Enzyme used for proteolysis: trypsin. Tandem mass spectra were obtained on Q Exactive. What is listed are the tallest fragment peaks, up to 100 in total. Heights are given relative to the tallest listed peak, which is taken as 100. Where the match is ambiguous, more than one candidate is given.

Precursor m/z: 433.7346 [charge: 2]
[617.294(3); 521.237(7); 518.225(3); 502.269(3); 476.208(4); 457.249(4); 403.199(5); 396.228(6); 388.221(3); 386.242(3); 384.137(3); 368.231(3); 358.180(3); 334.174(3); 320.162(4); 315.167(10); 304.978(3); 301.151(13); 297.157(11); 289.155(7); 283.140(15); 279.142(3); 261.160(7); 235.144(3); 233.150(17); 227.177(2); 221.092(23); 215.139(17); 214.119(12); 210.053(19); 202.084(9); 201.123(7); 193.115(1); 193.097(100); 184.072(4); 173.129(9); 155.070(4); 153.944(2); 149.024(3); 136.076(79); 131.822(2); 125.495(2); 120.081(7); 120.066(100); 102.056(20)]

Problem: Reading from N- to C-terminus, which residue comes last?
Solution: Threonine (T)

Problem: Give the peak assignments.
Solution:
120.066,y1 +T
233.150,y2 +L
221.092,b2 +GY
320.162,b3 +V
521.237,b5 +NS
102.056,y1-H2O
215.139,y2-H2O
617.294,b6-NH3
193.097,a2
173.129,int SI-CO
184.072,int NS-H2O
201.123,int SI
202.084,int NS
214.119,int VN
227.177,int IL
283.140,int VNS-H2O
297.157,int NSI-H2O
301.151,int VNS
315.167,int NSI
136.076,immonium Y

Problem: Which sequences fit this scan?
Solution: GYVNSILT (98%)

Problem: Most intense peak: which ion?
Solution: That's a2 at m/z 193.097, in other words the first 2 residues (GY), charge 1+, minus CO.

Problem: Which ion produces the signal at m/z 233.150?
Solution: At m/z 233.150 the ion is y2, which denotes the last 2 residues (LT), charge 1+.

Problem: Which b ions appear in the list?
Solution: b2, b3 and b5.

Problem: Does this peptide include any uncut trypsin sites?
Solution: Zero missed sites.